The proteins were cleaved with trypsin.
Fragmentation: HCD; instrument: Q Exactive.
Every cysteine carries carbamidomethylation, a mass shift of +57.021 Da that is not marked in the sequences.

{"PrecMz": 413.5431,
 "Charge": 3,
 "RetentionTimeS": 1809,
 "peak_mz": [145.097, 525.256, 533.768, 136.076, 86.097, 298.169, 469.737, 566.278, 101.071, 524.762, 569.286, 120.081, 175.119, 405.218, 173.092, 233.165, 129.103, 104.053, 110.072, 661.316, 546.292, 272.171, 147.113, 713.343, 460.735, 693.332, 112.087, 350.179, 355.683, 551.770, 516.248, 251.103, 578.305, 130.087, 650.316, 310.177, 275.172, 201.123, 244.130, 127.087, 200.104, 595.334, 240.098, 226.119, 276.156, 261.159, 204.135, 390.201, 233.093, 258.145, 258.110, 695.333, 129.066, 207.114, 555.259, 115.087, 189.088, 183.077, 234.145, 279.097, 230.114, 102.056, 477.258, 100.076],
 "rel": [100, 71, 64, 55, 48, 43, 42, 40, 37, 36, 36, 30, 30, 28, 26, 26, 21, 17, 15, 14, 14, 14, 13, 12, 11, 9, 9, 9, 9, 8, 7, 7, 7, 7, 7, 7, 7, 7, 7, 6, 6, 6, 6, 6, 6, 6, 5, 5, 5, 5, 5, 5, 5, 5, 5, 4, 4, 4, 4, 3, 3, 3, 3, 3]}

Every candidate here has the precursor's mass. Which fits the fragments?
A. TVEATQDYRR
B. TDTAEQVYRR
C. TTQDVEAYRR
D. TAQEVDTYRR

Choose D, TAQEVDTYRR.

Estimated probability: 99%
Peaks accounted for: immonium Q (101.071), immonium E (102.056), immonium R-NH3 (112.087), immonium Y (136.076), a2 (145.097), b2 (173.092), y1 (175.119), internal AQ (200.104), internal QE-CO (230.114), internal QE-H2O (240.098), internal QE (258.110), y4^2 (298.169), y5^2 (355.683), y6^2 (405.218), y7-H2O^2 (460.735), y7^2 (469.737), y3-NH3 (477.258), y8-H2O^2 (524.762), y8-NH3^2 (525.256), y8^2 (533.768), y9^2 (569.286), y4-NH3 (578.305), y4 (595.334), y5-NH3 (693.332)